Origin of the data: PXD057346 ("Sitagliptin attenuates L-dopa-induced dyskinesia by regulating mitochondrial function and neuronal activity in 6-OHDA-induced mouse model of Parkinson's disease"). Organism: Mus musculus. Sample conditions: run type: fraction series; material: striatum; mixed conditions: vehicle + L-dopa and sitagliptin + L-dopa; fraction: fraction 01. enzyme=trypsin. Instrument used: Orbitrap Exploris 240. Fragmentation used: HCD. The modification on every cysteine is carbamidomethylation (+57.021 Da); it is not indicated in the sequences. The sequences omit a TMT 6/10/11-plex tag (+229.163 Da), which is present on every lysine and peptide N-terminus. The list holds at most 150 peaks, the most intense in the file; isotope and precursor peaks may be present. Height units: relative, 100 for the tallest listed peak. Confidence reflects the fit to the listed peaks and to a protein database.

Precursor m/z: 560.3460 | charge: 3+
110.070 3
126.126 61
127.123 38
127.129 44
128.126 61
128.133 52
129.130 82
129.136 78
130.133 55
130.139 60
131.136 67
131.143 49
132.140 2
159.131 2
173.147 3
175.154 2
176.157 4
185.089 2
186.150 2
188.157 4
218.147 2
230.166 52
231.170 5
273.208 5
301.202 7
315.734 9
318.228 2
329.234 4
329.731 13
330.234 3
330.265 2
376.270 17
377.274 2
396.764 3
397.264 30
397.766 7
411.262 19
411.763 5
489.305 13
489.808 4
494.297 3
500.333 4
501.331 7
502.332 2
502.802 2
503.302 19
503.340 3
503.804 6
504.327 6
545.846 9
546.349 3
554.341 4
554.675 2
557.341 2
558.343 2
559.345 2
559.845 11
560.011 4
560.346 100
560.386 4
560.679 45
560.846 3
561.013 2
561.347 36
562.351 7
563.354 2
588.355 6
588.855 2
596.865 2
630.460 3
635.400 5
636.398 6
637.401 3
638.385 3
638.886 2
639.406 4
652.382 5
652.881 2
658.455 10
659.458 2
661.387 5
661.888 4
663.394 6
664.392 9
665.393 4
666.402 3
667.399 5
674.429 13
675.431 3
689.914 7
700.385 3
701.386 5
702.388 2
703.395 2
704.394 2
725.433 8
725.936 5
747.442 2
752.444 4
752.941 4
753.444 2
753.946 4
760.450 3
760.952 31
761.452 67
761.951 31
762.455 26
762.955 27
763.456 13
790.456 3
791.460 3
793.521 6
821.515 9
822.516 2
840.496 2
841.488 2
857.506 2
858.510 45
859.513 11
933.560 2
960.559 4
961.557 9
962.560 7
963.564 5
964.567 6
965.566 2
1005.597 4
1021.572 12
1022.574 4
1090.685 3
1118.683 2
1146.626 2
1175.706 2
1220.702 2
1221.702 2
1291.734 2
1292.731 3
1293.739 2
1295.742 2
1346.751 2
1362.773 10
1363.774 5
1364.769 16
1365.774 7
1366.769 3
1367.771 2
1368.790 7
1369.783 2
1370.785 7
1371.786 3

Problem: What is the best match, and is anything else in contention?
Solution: AKYPSLGQK
Probability correct: 99%

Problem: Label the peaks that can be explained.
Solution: y1+ +K (376.270); y2+ +Q (504.327); y4+ +LG (674.429); y5+ +S (761.452); y6+ +P (858.510); y7+ +Y (1021.572); y8++ +K (689.914); b1+ +A (301.202); b2+ +K (658.455); b2++ (329.731); b3+ +Y (821.515); b3++ (411.262); b5+ +PS (1005.597); b5++ (503.302); b6+ +L (1118.683); b7+ +G (1175.706); b7++ (588.355); b8++ +Q (652.382); y6-H2O+ (840.496); y6-NH3+ (841.488); b5-H2O++ (494.297); a1+ (273.208); a2+ (630.460); a3+ (793.521); a6+ (1090.685); parent-H2O+++ (554.341); parent+++ (560.346); tag ion (230.166); reporter (126.126); reporter (127.123); reporter (127.129); reporter (128.126); reporter (128.133); reporter (129.130); reporter (129.136); reporter (130.133); reporter (130.139); reporter (131.136); reporter (131.143); reporter iso1 (132.140); tag ion iso1 (231.170); b2++ iso1 (330.234); y1+ iso1 (377.274); b3++ iso1 (411.763); b5++ iso1 (503.804); parent-H2O+++ iso1 (554.675); parent+++ iso1 (560.679); parent+++ iso2 (561.013); b7++ iso1 (588.855); b8++ iso1 (652.881); b2+ iso1 (659.458); y4+ iso1 (675.431); y5+ iso1 (762.455); y5+ iso2 (763.456); b3+ iso1 (822.516); y6+ iso1 (859.513); y7+ iso1 (1022.574)

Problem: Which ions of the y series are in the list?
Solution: y1, y2, y4, y5, y6, y7 and y8.